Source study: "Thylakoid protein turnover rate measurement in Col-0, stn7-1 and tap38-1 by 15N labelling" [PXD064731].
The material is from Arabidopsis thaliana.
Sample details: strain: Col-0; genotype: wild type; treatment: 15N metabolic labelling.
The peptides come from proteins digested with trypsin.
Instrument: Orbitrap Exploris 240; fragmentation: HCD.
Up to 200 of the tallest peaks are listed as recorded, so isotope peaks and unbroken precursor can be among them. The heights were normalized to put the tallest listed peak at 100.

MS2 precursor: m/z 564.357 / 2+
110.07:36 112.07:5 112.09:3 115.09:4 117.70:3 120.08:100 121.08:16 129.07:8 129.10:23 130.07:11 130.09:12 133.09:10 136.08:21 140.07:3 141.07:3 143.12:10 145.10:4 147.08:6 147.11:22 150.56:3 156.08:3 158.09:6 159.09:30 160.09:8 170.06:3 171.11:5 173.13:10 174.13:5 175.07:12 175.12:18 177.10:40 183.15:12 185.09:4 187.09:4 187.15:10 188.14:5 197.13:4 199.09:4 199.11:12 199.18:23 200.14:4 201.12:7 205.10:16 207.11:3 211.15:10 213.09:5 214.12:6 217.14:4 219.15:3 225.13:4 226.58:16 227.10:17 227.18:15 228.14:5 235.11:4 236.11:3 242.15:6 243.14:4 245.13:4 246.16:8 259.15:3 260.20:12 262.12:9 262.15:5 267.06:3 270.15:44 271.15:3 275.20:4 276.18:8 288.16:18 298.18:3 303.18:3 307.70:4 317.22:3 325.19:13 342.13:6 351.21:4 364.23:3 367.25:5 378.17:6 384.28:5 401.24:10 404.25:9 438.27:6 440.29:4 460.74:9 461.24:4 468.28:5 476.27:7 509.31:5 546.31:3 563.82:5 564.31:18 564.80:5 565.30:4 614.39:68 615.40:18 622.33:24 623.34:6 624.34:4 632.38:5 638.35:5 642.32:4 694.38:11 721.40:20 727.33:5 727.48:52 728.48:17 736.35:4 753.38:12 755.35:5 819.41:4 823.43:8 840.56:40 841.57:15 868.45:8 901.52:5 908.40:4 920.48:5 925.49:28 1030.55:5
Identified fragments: {"147.11": "y1+", "260.20": "y2+", "317.22": "y3+", "404.25": "y4+", "614.39": "y6+", "307.70": "y6++", "727.48": "y7+", "364.23": "y7++", "840.56": "y8+", "175.07": "b2+", "288.16": "b3+", "401.24": "b4+", "129.10": "y1-H2O+", "130.09": "y1-NH3+", "270.15": "b3-H2O+", "147.08": "a2+", "298.18": "int. PLS", "468.28": "int. PLSGL", "271.15": "b3-H2O+ iso1", "615.40": "y6+ iso1", "728.48": "y7+ iso1"}
Best candidate: SSIILPLSGLK, high, 99%
Modified residues: none
Calculated monoisotopic mass: 1126.6962 Da
Explained intensity: 30%
Bond coverage: 8 of 10
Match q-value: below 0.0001
Precursor neutral mass: 1126.699 Da
Looks chimeric with: GFGFVNFVSR/2 at m/z 565.29, with y1+ 175.12, b2+ 205.10, b3+ 262.12, y2+ 262.15, y5+ 622.33, y6+ 721.40, y8+ 925.49